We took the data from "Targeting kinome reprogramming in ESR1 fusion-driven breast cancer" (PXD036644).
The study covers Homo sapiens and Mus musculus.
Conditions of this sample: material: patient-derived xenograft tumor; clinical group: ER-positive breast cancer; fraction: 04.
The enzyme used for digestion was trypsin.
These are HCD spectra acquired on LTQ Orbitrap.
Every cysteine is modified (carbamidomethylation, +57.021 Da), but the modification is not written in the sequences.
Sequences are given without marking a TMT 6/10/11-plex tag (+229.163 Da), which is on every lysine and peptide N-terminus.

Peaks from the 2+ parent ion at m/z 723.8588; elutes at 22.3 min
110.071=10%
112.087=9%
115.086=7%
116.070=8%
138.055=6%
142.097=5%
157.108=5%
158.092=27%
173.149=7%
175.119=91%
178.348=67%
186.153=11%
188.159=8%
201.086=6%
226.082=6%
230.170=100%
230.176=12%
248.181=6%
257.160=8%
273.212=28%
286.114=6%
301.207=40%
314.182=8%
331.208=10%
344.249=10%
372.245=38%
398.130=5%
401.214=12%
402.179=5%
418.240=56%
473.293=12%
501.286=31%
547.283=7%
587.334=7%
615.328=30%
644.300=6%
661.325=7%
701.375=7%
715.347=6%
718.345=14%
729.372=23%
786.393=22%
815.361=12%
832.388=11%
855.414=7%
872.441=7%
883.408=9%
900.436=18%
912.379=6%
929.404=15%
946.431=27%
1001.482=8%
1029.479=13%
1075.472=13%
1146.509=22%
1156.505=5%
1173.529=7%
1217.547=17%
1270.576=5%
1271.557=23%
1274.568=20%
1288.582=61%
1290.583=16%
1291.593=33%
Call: AAENNGNESGVR - near certain
PTMs: only the fixed ones
Chemical formula: C54[13C]4H96N19[15N]O23
Calculated monoisotopic mass: 1445.7062 Da
Error: -2.2 ppm
Matched intensity: 69%
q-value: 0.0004
Protein's organism: Homo sapiens
Peptide ends: one end was not made by the enzyme
Order not shown by the fragments: none
Peaks accounted for: imm R-NH3 at 112.087 | y1-H2O at 157.108 | y1-NH3 at 158.092 | y1 at 175.119 | internal AE at 201.086 | tag ion at 230.170 | y2-NH3 at 257.160 | a1 at 273.212 | internal NNG at 286.114 | b1 at 301.207 | y3-NH3 at 314.182 | y3 at 331.208 | a2 at 344.249 | b2 at 372.245 | y4-NH3 at 401.214 | y4 at 418.240 | a3 at 473.293 | b3 at 501.286 | y5 at 547.283 | a4 at 587.334 | b4 at 615.328 | y6-NH3 at 644.300 | y6 at 661.325 | a5 at 701.375 | precursor-NH3 2+ at 715.347 | y7 at 718.345 | b5 at 729.372 | b6 at 786.393 | y8-NH3 at 815.361 | y8 at 832.388 | a7 at 872.441 | b7-NH3 at 883.408 | b7 at 900.436 | y9-NH3 at 929.404 | y9 at 946.431 | a8 at 1001.482 | b8 at 1029.479 | y10 at 1075.472 | y11 at 1146.509 | b10-NH3 at 1156.505 | b10 at 1173.529